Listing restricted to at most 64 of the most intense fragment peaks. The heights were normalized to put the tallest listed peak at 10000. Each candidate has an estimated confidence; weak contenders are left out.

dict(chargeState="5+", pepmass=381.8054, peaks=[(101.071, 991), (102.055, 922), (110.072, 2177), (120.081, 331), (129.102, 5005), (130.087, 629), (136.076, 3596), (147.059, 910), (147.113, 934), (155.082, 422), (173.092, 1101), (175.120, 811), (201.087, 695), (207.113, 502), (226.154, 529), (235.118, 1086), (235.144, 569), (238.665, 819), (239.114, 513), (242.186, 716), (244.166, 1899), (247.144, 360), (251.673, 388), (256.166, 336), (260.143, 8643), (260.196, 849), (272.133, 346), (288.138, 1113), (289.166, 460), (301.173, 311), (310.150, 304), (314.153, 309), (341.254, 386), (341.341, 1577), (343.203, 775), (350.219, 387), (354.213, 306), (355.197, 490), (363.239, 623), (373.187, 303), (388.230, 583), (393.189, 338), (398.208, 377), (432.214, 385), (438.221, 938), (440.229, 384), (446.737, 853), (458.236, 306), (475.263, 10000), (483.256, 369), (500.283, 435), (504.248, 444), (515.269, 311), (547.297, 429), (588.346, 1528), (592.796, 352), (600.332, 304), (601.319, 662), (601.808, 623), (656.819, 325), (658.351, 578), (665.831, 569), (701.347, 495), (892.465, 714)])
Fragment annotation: y1 +K 147.11 | y2 +P 244.17 | y4 +QQ 500.28 | y6 +SA 658.35 | y7++ +H 398.21 | y8 +P 892.47 | y8++ 446.74 | y9++ +H 515.27 | y12++ +EAT 665.83 | y13++ +A 701.35 | b2 +LK 242.19 | b3 +V 341.25 | y1-H2O 129.10 | y1-NH3 130.09 | y2-H2O 226.15 | y3-H2O 354.21 | y3-NH3 355.20 | y4-NH3 483.26 | y8-NH3++ 438.22 | y11-NH3++ 592.80 | y12-H2O++ 656.82 | b10-NH3++ 547.30 | internal ATH 310.15 | internal PHSA 393.19 | imm. Q 101.07 | imm. E 102.06 | imm. H 110.07 | imm. Y 136.08
Putative peptide: LKVYAEATHPHSAQQPK
Posterior probability: 0.99
Elemental formula: C85H133N25O25 | Calculated mass: 1903.9904 Da | Cleavages seen: 11 of 16 | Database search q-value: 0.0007 | Protein: Large ribosomal subunit protein uL13 (rplM, Q2SZ69) | Protein's organism: Burkholderia thailandensis | Observed mass: 1903.991 Da

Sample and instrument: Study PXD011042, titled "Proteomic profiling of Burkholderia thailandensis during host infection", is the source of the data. The study's record names Homo sapiens and Burkholderia thailandensis. Click reaction with biotin-alkyne and streptavidin enrichment; short SDS-PAGE lane cut into 10 bands, in-gel trypsin digestion; nanoLC C18 coupled to Q Exactive, data-dependent top-15, label-free spectral counting. Sample details: extract: total lysate (input); fraction: gel band 9. Protease used: trypsin. MS/MS acquired on Q Exactive.